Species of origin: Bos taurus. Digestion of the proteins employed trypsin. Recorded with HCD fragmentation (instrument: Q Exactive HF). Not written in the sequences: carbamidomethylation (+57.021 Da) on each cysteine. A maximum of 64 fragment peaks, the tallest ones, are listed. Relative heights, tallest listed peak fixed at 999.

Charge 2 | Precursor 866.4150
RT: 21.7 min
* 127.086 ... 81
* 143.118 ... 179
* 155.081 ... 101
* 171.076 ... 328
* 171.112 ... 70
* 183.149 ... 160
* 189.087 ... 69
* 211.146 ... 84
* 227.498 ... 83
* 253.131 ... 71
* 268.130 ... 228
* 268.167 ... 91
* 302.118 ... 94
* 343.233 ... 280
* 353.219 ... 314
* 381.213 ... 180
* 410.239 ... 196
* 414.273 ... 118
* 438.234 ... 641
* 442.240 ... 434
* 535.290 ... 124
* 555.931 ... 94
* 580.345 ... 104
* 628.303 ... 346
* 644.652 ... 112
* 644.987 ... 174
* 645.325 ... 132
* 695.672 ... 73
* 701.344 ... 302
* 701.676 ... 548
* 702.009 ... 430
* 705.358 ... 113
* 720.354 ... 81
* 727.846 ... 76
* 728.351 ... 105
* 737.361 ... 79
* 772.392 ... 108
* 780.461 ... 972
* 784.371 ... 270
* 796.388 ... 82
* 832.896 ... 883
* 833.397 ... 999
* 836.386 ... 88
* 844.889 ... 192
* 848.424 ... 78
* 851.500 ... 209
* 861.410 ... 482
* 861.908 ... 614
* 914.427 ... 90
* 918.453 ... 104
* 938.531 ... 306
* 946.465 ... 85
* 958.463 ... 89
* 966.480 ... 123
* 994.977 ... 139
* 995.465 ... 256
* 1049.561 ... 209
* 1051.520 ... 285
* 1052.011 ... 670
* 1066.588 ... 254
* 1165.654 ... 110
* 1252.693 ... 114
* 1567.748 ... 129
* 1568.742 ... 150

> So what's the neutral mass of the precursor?
Mass (neutral) 1730.815 Da, computed as (m/z − 1.00728) × 2.

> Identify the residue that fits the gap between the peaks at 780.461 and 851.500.
Observed difference: 71.039. Matching residue: alanine (A). Residue mass: 71.037.

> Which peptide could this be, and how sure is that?
TSMCSVQSAPPTAAPVK (90%)

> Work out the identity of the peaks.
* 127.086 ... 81 ?
* 143.118 ... 179 ?
* 155.081 ... 101 ?
* 171.076 ... 328 b2-H2O
* 171.112 ... 70 ?
* 183.149 ... 160 ?
* 189.087 ... 69 b2
* 211.146 ... 84 ?
* 227.498 ... 83 ?
* 253.131 ... 71 ?
* 268.130 ... 228 ?
* 268.167 ... 91 internal-APV
* 302.118 ... 94 b3-H2O
* 343.233 ... 280 y3
* 353.219 ... 314 ?
* 381.213 ... 180 ?
* 410.239 ... 196 ?
* 414.273 ... 118 y4
* 438.234 ... 641 internal-PPTAA
* 442.240 ... 434 ?
* 535.290 ... 124 internal-PPTAAP
* 555.931 ... 94 ?
* 580.345 ... 104 ?
* 628.303 ... 346 ?
* 644.652 ... 112 ?
* 644.987 ... 174 ?
* 645.325 ... 132 ?
* 695.672 ... 73 ?
* 701.344 ... 302 ?
* 701.676 ... 548 ?
* 702.009 ... 430 ?
* 705.358 ... 113 ?
* 720.354 ... 81 ?
* 727.846 ... 76 ?
* 728.351 ... 105 ?
* 737.361 ... 79 ?
* 772.392 ... 108 y15++
* 780.461 ... 972 y8
* 784.371 ... 270 ?
* 796.388 ... 82 ?
* 832.896 ... 883 ?
* 833.397 ... 999 ?
* 836.386 ... 88 ?
* 844.889 ... 192 ?
* 848.424 ... 78 ?
* 851.500 ... 209 y9
* 861.410 ... 482 ?
* 861.908 ... 614 ?
* 914.427 ... 90 ?
* 918.453 ... 104 ?
* 938.531 ... 306 y10
* 946.465 ... 85 ?
* 958.463 ... 89 ?
* 966.480 ... 123 ?
* 994.977 ... 139 ?
* 995.465 ... 256 ?
* 1049.561 ... 209 y11-NH3
* 1051.520 ... 285 ?
* 1052.011 ... 670 ?
* 1066.588 ... 254 y11
* 1165.654 ... 110 y12
* 1252.693 ... 114 y13
* 1567.748 ... 129 ?
* 1568.742 ... 150 ?

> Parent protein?
Calpastatin (CAST, A0A3Q1LI46), residues 543 to 559.

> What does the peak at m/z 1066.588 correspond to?
The peak at m/z 1066.588 comes from y11, that is, the last 11 residues (QSAPPTAAPVK), charge 1+.